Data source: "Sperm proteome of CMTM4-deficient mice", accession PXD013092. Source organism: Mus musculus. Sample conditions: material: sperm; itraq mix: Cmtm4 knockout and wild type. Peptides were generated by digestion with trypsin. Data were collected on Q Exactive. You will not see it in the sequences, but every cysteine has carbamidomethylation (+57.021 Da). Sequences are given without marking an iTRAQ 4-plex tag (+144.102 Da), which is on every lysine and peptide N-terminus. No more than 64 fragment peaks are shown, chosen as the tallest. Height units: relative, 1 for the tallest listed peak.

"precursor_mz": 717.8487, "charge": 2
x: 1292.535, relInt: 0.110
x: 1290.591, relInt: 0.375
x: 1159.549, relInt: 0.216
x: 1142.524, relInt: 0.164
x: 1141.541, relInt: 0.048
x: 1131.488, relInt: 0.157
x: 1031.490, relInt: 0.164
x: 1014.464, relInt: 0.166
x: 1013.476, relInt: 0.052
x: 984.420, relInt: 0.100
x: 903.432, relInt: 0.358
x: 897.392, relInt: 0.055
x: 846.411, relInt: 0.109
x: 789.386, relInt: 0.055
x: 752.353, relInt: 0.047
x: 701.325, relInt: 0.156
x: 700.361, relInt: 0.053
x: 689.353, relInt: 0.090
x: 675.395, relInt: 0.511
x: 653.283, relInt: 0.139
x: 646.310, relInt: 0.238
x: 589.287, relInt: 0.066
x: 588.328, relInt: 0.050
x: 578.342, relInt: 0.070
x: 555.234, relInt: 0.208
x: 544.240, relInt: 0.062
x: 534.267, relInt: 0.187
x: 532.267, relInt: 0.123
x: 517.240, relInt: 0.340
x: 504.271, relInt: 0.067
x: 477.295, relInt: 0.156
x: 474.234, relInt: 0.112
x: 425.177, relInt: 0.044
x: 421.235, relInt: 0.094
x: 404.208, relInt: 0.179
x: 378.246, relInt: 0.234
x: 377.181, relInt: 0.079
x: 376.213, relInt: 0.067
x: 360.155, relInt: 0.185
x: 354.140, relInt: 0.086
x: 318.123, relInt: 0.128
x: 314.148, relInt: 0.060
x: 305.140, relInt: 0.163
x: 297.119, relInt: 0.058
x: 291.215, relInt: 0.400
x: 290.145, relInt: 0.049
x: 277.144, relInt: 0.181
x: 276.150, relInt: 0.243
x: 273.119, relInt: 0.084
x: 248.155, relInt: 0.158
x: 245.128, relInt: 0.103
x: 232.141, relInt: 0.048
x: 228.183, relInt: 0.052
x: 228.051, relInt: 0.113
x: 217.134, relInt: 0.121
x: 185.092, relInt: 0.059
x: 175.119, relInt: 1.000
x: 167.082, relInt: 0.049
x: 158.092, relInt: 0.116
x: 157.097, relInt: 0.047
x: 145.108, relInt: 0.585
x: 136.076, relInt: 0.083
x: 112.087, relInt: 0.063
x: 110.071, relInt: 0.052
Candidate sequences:
* MQQGGAPSPFDR (secure)
Modified residues: only the fixed ones; Chemical formula: C58[13C]3H95N18[15N]O19S; Precursor error: -1.0 ppm; Matched intensity: 59%; Cleavages seen: 8 of 11; Species: Mus musculus; Measured neutral mass: 1433.683 Da; Specificity: one end was not made by the enzyme
Fragment annotation: 112.09: Imm-R-17, 145.11: cleaved tag, 157.10: internal PS-28, 158.09: y1-17, 167.08: internal PS-18, 175.12: y1, 185.09: internal PS, 217.13: internal PF-28, 245.13: internal PF, 248.16: a1, 273.12: y2-17, 276.15: b1, 290.15: y2, 314.15: internal QQG, 360.16: internal PFD, 376.21: a2, 404.21: b2, 504.27: a3, 517.24: y4-17, 532.27: b3, 534.27: y4, 544.24: internal PSPFD, 589.29: b4, 646.31: b5, 701.33: y6-17, 789.39: y7, 846.41: y8, 903.43: y9, 1013.48: y10-18, 1014.46: y10-17, 1031.49: y10, 1141.54: y11-18, 1142.52: y11-17, 1159.55: y11